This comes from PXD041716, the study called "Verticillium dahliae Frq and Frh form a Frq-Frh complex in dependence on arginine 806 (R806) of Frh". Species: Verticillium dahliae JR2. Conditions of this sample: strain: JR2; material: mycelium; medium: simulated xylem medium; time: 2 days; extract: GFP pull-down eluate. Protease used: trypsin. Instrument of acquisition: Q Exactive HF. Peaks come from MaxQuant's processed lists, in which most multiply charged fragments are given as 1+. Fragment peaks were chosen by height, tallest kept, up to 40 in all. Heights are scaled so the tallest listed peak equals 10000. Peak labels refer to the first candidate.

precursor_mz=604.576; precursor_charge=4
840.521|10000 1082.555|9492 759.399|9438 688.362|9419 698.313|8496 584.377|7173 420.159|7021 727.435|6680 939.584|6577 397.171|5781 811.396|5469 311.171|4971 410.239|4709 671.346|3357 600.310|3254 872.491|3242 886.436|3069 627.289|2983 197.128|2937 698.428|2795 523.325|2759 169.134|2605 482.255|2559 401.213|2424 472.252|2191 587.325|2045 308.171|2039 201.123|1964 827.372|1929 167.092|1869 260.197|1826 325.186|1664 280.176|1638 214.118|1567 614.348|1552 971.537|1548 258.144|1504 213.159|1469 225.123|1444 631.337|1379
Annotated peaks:
mz,ion
167.092,a1
280.176,a2
308.171,b2
311.171,internal PVN
401.213,y3
410.239,internal PVNV
472.252,y4
523.325,internal PVNVI
600.310,y5
627.289,b5
671.346,y6
886.436,y8
1082.555,y10
Best match: (cam)-HLGFDAIPVNVIPVSQAQAPER
How sure: 0.30
Could also be: H(cam)LGFDAIPVNVIPVSQAQAPER [0.10]
Measured neutral mass: 2414.275 Da